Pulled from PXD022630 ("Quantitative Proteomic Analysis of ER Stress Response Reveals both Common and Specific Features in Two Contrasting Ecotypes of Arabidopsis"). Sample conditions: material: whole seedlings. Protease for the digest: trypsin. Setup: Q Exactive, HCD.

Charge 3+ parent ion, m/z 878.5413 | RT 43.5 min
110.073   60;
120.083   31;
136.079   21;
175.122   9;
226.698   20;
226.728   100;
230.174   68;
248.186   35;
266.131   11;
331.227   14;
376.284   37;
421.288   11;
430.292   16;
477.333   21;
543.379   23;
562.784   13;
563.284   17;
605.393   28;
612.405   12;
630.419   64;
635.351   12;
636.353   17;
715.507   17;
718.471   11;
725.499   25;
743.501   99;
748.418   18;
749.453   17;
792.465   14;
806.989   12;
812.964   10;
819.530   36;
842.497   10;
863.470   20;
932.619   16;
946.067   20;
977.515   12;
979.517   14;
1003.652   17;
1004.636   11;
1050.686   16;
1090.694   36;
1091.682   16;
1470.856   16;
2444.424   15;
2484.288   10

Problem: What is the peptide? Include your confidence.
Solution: (tmt)-TVLSLPPIIN(deam)GAHSAITLQTK(tmt) (90%)

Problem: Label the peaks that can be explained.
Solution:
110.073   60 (imm. H);
120.083   31 (unassigned);
136.079   21 (unassigned);
175.122   9 (unassigned);
226.698   20 (unassigned);
226.728   100 (unassigned);
230.174   68 (whole tag);
248.186   35 (unassigned);
266.131   11 (int GAH);
331.227   14 (b1);
376.284   37 (y1);
421.288   11 (int LPPI);
430.292   16 (b2);
477.333   21 (y2);
543.379   23 (b3);
562.784   13 (unassigned);
563.284   17 (unassigned);
605.393   28 (y3);
612.405   12 (b4-H2O);
630.419   64 (b4);
635.351   12 (unassigned);
636.353   17 (unassigned);
715.507   17 (a5);
718.471   11 (y4);
725.499   25 (b5-H2O);
743.501   99 (b5);
748.418   18 (unassigned);
749.453   17 (unassigned);
792.465   14 (y13++);
806.989   12 (b14-H2O++);
812.964   10 (unassigned);
819.530   36 (y5);
842.497   10 (b15-H2O++);
863.470   20 (unassigned);
932.619   16 (y6);
946.067   20 (y16++);
977.515   12 (unassigned);
979.517   14 (unassigned);
1003.652   17 (y7);
1004.636   11 (unassigned);
1050.686   16 (b8);
1090.694   36 (y8);
1091.682   16 (y8 iso1);
1470.856   16 (y12);
2444.424   15 (unassigned);
2484.288   10 (unassigned)

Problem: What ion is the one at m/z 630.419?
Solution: The ion observed at m/z 630.419 is b4. It represents the first 4 residues (TVLS), charge 1+.

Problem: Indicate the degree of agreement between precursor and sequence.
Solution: The m/z should be 878.5263 in theory, so the error is +17.1 ppm.

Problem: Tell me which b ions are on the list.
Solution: b1, b2, b3, b4, b5 and b8.